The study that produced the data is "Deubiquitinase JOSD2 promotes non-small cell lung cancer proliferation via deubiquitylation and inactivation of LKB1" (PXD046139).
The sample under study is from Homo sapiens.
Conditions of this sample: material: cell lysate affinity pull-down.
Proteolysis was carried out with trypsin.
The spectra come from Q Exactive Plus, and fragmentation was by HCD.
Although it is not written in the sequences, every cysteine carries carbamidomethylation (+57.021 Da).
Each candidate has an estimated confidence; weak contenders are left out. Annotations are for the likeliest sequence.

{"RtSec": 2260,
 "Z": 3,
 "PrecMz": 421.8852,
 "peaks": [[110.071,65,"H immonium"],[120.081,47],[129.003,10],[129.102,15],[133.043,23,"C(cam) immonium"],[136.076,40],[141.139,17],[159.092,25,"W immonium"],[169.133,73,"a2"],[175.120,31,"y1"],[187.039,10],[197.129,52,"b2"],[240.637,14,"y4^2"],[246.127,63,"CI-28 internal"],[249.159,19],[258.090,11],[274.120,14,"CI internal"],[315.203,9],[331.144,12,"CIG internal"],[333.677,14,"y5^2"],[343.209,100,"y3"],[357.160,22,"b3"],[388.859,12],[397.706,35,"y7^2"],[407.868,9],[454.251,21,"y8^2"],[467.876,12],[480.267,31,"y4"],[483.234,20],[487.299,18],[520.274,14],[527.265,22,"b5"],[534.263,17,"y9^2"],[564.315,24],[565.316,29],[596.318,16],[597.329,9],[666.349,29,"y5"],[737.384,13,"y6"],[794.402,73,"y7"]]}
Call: [Delta:H(2)C(2)]-VACIGAWHPAR - fairly confident
PTMs: an acetaldehyde adduct on the N-terminus | Mass error: -0.4 ppm | Share of listed intensity explained: 69% | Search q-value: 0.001 | Observed mass: 1262.634 Da | Order not shown by the fragments: V1-A2, P9-A10